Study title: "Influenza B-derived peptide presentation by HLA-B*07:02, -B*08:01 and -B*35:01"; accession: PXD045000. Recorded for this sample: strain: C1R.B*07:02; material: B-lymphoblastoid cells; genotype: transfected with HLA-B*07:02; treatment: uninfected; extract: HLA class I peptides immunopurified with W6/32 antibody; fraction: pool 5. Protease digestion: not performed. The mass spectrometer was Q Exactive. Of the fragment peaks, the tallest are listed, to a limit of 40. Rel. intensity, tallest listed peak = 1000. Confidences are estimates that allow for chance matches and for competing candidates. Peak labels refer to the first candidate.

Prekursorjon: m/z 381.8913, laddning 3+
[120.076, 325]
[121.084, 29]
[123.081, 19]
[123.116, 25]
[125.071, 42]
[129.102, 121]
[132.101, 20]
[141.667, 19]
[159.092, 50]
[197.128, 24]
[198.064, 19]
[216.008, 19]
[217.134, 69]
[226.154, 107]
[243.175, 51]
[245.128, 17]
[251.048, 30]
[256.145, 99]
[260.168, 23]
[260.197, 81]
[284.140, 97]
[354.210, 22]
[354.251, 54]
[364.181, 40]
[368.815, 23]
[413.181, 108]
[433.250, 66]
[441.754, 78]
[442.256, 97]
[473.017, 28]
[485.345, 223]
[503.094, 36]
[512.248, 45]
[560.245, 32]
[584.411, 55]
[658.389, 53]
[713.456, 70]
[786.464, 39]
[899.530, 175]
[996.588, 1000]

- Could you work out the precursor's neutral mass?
  First m/z − 1.00728, then × 3: 1142.652 Da.

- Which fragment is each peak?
  132.10 (y1 +L) | 260.20 (y2 +K) | 485.35 (y4 +PK) | 243.18 (y4(2+)) | 584.41 (y5 +V) | 713.46 (y6 +E) | 899.53 (y7 +W) | 996.59 (y8 +P) | 245.13 (b2 +FP) | 560.25 (b4 +WE) | 441.75 (y7-NH3(2+)) | 217.13 (a2) | 197.13 (internal VP) | 226.15 (internal PK) | 256.15 (internal PW-CO) | 284.14 (internal PW) | 354.25 (internal PKK) | 413.18 (internal PWE) | 512.25 (internal PWEV) | 159.09 (immonium W)

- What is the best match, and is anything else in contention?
  FPWEVPKKL
Probability: 99%